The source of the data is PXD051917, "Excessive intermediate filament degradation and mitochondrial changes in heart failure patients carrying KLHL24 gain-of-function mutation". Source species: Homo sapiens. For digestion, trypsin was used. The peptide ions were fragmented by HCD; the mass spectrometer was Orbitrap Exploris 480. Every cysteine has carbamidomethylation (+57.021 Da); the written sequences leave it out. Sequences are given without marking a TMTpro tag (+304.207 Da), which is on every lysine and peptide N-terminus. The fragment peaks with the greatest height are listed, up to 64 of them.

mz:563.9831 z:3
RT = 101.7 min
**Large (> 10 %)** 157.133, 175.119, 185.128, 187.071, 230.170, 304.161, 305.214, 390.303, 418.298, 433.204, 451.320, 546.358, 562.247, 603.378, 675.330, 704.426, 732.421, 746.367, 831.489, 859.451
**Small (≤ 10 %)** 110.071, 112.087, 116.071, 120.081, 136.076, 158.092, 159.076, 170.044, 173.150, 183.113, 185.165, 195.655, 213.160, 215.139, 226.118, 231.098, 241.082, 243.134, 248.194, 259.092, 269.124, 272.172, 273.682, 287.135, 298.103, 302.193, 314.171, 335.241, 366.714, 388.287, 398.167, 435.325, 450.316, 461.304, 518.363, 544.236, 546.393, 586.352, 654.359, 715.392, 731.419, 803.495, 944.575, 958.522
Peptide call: LQGEVLALEEER - very high
Formula: C67[13C]7H125N17[15N]2O25
Precursor error: +0.3 ppm
Bond coverage: 11 of 11
From protein: Pleckstrin homology-like domain family B member 1 (PHLDB1, Q86UU1)
Protein positions: 709-720
Species: Homo sapiens
Order not shown by the fragments: none
Ion assignments:
112.087	imm(R-NH3)
157.133	int. LA-CO
158.092	y1-NH3
159.076	int. GE-CO
175.119	y1
185.128	int. LA
185.165	int. VL-CO
187.071	int. GE
213.160	int. VL
215.139	int. LE-CO
231.098	int. EE-CO
241.082	int. EE-H2O
243.134	int. LE
259.092	int. EE
287.135	y2-NH3
304.161	y2
305.214	tag ion
314.171	int. ALE
390.303	a1
418.298	b1
433.204	y3
518.363	a2
544.236	y4-H2O
546.358	b2
562.247	y4
586.352	b3-NH3
603.378	b3
675.330	y5
704.426	a4
715.392	b4-NH3
732.421	b4
746.367	y6
803.495	a5
831.489	b5
859.451	y7
944.575	b6
958.522	y8